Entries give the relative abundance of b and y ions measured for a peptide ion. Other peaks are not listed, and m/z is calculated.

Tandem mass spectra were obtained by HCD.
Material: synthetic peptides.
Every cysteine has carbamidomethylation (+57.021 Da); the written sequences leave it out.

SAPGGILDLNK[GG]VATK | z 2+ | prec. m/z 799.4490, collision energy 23
* 720.4145 ... 999 (y13^2)
* 1115.6418 ... 70 (y9)
* 1002.5579 ... 50 (y8)
* 483.2562 ... 30 (b6)
* 319.1976 ... 20 (y3)
* 774.4468 ... 20 (y6)
* 887.5309 ... 20 (y7)
* 248.1605 ... 10 (y2)
* 418.2660 ... 10 (y4)
* 596.3402 ... 10 (b7)
* 755.9330 ... 10 (y14^2)
* 1228.7260 ... 10 (y10)
* 1279.7004 ... 10 (b12)
* 1342.7689 ... 10 (y12)

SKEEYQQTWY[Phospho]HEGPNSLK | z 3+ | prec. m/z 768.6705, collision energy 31
* 216.1343 ... 999 (b2)
* 1044.9386 ... 889 (y16^2)
* 615.3461 ... 739 (y6)
* 915.8960 ... 619 (y14^2)
* 881.4476 ... 579 (y8)
* 147.1128 ... 529 (y1)
* 345.1768 ... 440 (b3)
* 1124.4772 ... 400 (y9)
* 706.3057 ... 390 (y11^2)
* 744.3887 ... 380 (y7)
* 980.4173 ... 380 (y15^2)
* 1411.6042 ... 280 (y11)
* 1310.5565 ... 240 (y10)
* 655.7819 ... 230 (y10^2)
* 562.7422 ... 220 (y9^2)
* 260.1969 ... 210 (y2)
* 347.2289 ... 210 (y3)
* 474.2195 ... 210 (b4)
* 558.3246 ... 210 (y5)
* 979.3912 ... 190 (b15^2)
* 637.2828 ... 180 (b5)
* 441.2274 ... 170 (y8^2)
* 845.3327 ... 150 (b12^2)
* 893.4000 ... 130 (b7)
* 994.4476 ... 130 (b8)
* 1022.9073 ... 80 (b16^2)
* 765.3414 ... 70 (b6)
* 770.3350 ... 70 (y12^2)
* 873.8434 ... 70 (b13^2)
* 1079.4493 ... 60 (b17^2)

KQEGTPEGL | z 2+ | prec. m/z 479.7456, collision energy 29
* 189.1234 ... 999 (y2)
* 770.3679 ... 729 (b7)
* 415.2187 ... 699 (y4)
* 544.2725 ... 689 (b5)
* 132.1019 ... 480 (y1)
* 827.3893 ... 380 (b8)
* 386.2034 ... 110 (b3)
* 257.1608 ... 80 (b2)
* 414.1983 ... 40 (b8^2)
* 443.2249 ... 40 (b4)
* 641.3253 ... 40 (b6)
* 318.1660 ... 30 (y3)
* 321.1663 ... 30 (b6^2)
* 516.2664 ... 30 (y5)

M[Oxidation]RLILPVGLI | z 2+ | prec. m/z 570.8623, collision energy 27
* 896.5386 ... 999 (b8)
* 643.3960 ... 470 (b5)
* 448.7729 ... 430 (b8^2)
* 839.5172 ... 290 (b7)
* 370.7280 ... 200 (b6^2)
* 1009.6227 ... 200 (b9)
* 498.3286 ... 180 (y5)
* 132.1019 ... 120 (y1)
* 245.1860 ... 100 (y2)
* 505.3150 ... 90 (b9^2)
* 530.3119 ... 90 (b4)
* 302.2074 ... 50 (y3)
* 420.2622 ... 40 (b7^2)
* 611.4127 ... 40 (y6)
* 322.2016 ... 30 (b5^2)

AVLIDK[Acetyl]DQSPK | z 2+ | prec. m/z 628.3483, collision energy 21
* 543.2955 ... 999 (y9^2)
* 859.4156 ... 719 (y7)
* 284.1969 ... 549 (b3)
* 972.4996 ... 509 (y8)
* 171.1128 ... 310 (b2)
* 1085.5837 ... 270 (y9)
* 486.7535 ... 190 (y8^2)
* 397.2809 ... 180 (b4)
* 331.1976 ... 140 (y3)
* 244.1656 ... 130 (y2)
* 744.3887 ... 120 (y6)
* 574.2831 ... 100 (y5)
* 925.4989 ... 60 (b8)
* 1012.5309 ... 60 (b9)
* 459.2562 ... 50 (y4)
* 512.3079 ... 50 (b5)
* 592.8297 ... 50 (y10^2)
* 682.4134 ... 40 (b6)
* 797.4404 ... 30 (b7)
* 430.2114 ... 20 (y7^2)
* 147.1128 ... 10 (y1)
* 399.2238 ... 10 (b7^2)

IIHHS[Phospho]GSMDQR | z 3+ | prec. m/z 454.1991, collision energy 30
* 303.1775 ... 999 (y2)
* 275.1261 ... 280 (y4^2)
* 418.2045 ... 260 (y3)
* 499.1815 ... 220 (y8^2)
* 567.7109 ... 220 (y9^2)
* 175.1190 ... 210 (y1)
* 251.1503 ... 180 (b4^2)
* 529.7099 ... 160 (b9^2)
* 624.2530 ... 160 (y10^2)
* 693.2985 ... 160 (y6)
* 549.2449 ... 150 (y4)
* 860.2968 ... 110 (y7)
* 227.1754 ... 80 (b2)

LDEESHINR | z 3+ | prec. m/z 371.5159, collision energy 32
* 402.2459 ... 999 (y3)
* 626.3369 ... 869 (y5)
* 270.1561 ... 609 (y4^2)
* 289.1619 ... 589 (y2)
* 539.3049 ... 559 (y4)
* 755.3795 ... 529 (y6)
* 313.6721 ... 450 (y5^2)
* 175.1190 ... 370 (y1)
* 500.2281 ... 220 (y8^2)
* 378.1934 ... 120 (y6^2)
* 229.1183 ... 90 (b2)
* 442.7147 ... 70 (y7^2)

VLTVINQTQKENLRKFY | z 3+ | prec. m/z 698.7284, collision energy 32
* 941.5127 ... 999 (y15^2)
* 841.4547 ... 709 (y13^2)
* 213.1598 ... 669 (b2)
* 784.9126 ... 470 (y12^2)
* 890.9888 ... 300 (y14^2)
* 314.2074 ... 280 (b3)
* 998.0547 ... 130 (y16^2)
* 969.5153 ... 110 (y7)
* 613.3456 ... 100 (y4)
* 840.4727 ... 100 (y6)
* 182.0812 ... 80 (y1)
* 457.2445 ... 80 (y3)
* 663.8619 ... 80 (y10^2)
* 1097.6102 ... 80 (y8)
* 1326.7164 ... 80 (y10)
* 727.8912 ... 70 (y11^2)
* 1225.6688 ... 70 (y9)
* 726.4297 ... 40 (y5)
* 329.1496 ... 30 (y2)
* 413.2758 ... 30 (b4)
* 1454.7750 ... 30 (y11)
* 1568.8180 ... 30 (y12)
* 549.3087 ... 20 (y8^2)